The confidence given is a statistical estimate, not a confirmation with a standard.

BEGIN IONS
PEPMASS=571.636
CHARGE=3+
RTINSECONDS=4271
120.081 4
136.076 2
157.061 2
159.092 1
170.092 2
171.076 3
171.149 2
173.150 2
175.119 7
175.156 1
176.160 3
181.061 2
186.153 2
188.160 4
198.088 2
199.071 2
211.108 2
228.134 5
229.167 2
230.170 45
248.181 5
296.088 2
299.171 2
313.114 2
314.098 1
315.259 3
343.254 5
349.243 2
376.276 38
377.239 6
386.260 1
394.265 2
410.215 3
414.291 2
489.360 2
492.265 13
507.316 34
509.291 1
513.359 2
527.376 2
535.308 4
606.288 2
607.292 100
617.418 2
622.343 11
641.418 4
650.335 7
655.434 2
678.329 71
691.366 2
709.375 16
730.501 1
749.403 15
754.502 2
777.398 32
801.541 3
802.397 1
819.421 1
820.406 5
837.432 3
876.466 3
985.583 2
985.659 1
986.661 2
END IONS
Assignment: (tmt)-FDDAVVQSDMK(tmt), 0.99
Intensity explained: 81%
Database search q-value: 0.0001
Precursor neutral mass: 1711.886 Da
Order not shown by the fragments: none
Annotated peaks:
607.292,b(3)
678.329,b(4)
230.170,cleaved tag
376.276,y(1)
507.316,y(2)
777.398,b(5)
709.375,y(4)
749.403,a(5)
492.265,b(2)
622.343,y(3)
650.335,a(4)
377.239,b(1)
228.134,internal-VQ
820.406,y(5)-NH3
120.081,F immonium
410.215,y(5)-H2O++
876.466,b(6)
837.432,y(5)
349.243,a(1)
691.366,y(4)-H2O
819.421,y(5)-H2O

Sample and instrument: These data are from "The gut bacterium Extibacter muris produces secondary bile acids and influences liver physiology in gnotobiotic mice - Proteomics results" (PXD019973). The sample is from Mus musculus. Recorded for this sample: material: liver. Proteolytic enzyme: trypsin. Instrument used: Q Exactive HF.